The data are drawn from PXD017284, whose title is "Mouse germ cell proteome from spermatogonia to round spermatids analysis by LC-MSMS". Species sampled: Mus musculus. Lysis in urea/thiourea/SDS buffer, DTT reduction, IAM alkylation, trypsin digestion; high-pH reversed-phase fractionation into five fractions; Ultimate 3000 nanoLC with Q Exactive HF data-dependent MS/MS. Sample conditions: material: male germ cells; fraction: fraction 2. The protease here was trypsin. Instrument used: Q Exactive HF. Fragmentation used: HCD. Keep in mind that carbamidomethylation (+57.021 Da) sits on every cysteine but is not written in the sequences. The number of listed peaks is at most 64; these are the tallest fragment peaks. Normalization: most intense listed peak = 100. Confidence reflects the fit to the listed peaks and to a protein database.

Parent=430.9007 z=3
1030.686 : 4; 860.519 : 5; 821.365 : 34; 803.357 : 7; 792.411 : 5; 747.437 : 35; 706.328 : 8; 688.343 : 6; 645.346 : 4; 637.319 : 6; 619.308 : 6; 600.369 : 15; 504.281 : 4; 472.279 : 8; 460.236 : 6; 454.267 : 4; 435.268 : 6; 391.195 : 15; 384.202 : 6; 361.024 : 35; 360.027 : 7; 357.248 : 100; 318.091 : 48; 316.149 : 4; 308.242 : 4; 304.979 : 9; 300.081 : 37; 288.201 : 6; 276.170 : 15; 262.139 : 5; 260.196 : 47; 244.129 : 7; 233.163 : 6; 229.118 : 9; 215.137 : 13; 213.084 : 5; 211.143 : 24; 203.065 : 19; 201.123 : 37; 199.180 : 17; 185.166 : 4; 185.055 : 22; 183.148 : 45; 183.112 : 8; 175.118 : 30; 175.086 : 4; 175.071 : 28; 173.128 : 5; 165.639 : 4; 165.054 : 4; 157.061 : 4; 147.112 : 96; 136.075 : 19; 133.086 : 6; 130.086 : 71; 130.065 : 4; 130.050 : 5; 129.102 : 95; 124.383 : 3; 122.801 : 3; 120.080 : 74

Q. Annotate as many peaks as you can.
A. 147.112 (y1+); 260.196 (y2+); 357.248 (y3+); 472.279 (y4+); 600.369 (y5+); 747.437 (y6+); 860.519 (y7+); 229.118 (b2+); 316.149 (b3+); 129.102 (y1-H2O+); 130.086 (y1-NH3+); 454.267 (y4-H2O+); 201.123 (a2+); 175.071 (int DS-CO); 183.148 (int PL-CO); 185.055 (int DS-H2O); 203.065 (int DS); 211.143 (int PL); 213.084 (int DP); 244.129 (int KD); 276.170 (int FK); 300.081 (int DSD-H2O); 318.091 (int DSD); 391.195 (int FKD); 504.281 (int DLFK); 120.080 (F immonium)

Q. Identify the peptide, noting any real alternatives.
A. IDSDLFKDPLK (confidence 99%)

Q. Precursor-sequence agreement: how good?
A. Since the calculated m/z is 430.9028, the error works out to -5.0 ppm.

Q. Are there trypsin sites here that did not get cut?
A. 1, located after K7.

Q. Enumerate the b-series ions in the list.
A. b2 and b3.

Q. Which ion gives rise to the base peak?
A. What appears at m/z 357.248 is y3+, namely the last 3 residues (PLK), charge 1+.